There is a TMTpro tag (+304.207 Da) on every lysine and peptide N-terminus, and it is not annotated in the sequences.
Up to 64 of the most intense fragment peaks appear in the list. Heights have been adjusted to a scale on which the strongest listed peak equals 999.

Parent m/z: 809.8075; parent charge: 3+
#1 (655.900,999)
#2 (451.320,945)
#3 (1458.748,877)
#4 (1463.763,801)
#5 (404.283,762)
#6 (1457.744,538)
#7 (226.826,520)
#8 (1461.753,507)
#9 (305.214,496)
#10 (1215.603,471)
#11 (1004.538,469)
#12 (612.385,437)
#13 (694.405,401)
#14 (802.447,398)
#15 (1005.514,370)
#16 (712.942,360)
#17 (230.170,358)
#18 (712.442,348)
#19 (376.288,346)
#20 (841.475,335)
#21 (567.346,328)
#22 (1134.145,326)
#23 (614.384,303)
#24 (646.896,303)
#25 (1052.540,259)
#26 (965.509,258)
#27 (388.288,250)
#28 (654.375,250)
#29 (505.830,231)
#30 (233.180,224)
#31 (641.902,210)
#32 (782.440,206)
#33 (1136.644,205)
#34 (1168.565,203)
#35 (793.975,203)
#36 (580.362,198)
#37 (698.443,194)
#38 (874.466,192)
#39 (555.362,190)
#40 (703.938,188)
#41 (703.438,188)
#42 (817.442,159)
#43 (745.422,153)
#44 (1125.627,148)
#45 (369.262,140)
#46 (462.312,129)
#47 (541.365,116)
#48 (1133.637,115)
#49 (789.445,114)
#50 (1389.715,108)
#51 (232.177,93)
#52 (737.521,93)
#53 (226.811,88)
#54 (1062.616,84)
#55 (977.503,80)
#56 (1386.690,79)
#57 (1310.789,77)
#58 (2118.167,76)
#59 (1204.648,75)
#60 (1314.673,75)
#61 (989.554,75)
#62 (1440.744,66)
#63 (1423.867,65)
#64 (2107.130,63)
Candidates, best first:
1. KVSSVNSIYFNEK	0.99
Theoretical neutral mass: 2426.3991 Da | Error: +0.6 ppm | Source protein: Similar to cell wall-associated protein wapA (Bd0109, Q6MRH5) | Neutral mass: 2426.401 Da
Fragment assignments:
#1 (655.900,999) (b7^2)
#2 (451.320,945) (y1)
#3 (1458.748,877) (?)
#4 (1463.763,801) (?)
#5 (404.283,762) (?)
#6 (1457.744,538) (?)
#7 (226.826,520) (?)
#8 (1461.753,507) (?)
#9 (305.214,496) (intact tag)
#10 (1215.603,471) (?)
#11 (1004.538,469) (y5)
#12 (612.385,437) (b6^2)
#13 (694.405,401) (y3)
#14 (802.447,398) (?)
#15 (1005.514,370) (?)
#16 (712.942,360) (b8^2 13C)
#17 (230.170,358) (?)
#18 (712.442,348) (b8^2)
#19 (376.288,346) (?)
#20 (841.475,335) (y4)
#21 (567.346,328) (?)
#22 (1134.145,326) (?)
#23 (614.384,303) (?)
#24 (646.896,303) (b7-H2O^2)
#25 (1052.540,259) (?)
#26 (965.509,258) (?)
#27 (388.288,250) (?)
#28 (654.375,250) (?)
#29 (505.830,231) (b4^2)
#30 (233.180,224) (?)
#31 (641.902,210) (?)
#32 (782.440,206) (?)
#33 (1136.644,205) (?)
#34 (1168.565,203) (?)
#35 (793.975,203) (b9^2)
#36 (580.362,198) (y2)
#37 (698.443,194) (?)
#38 (874.466,192) (?)
#39 (555.362,190) (b5^2)
#40 (703.938,188) (b8-H2O^2 13C)
#41 (703.438,188) (b8-H2O^2)
#42 (817.442,159) (?)
#43 (745.422,153) (?)
#44 (1125.627,148) (?)
#45 (369.262,140) (b1^2)
#46 (462.312,129) (b3^2)
#47 (541.365,116) (?)
#48 (1133.637,115) (?)
#49 (789.445,114) (?)
#50 (1389.715,108) (?)
#51 (232.177,93) (?)
#52 (737.521,93) (b1)
#53 (226.811,88) (?)
#54 (1062.616,84) (?)
#55 (977.503,80) (?)
#56 (1386.690,79) (?)
#57 (1310.789,77) (b7)
#58 (2118.167,76) (?)
#59 (1204.648,75) (y7)
#60 (1314.673,75) (?)
#61 (989.554,75) (?)
#62 (1440.744,66) (?)
#63 (1423.867,65) (b8)
#64 (2107.130,63) (?)
Further peaks fit a co-eluting peptide: VYSYGMYK, charge 2, m/z 809.94; its peaks: b2 at 567.35; y2 at 614.38; b3 at 654.38; y3 at 745.42; y4 at 802.45; b4 at 817.44; b5 at 874.47; y5 at 965.51; y6 at 1052.54; b7 at 1168.57; y7 at 1215.60

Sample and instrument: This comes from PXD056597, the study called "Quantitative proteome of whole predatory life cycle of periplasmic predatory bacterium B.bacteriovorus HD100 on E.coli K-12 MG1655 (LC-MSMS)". Organism of origin: Bdellovibrio bacteriovorus HD100. Conditions of this sample: strain: HD100 and K-12 MG1655; material: cell pellet; genotype: wild type; medium: Ca/HEPES buffer. Peptides were generated by digestion with trypsin. Source instrument: Orbitrap Fusion Lumos.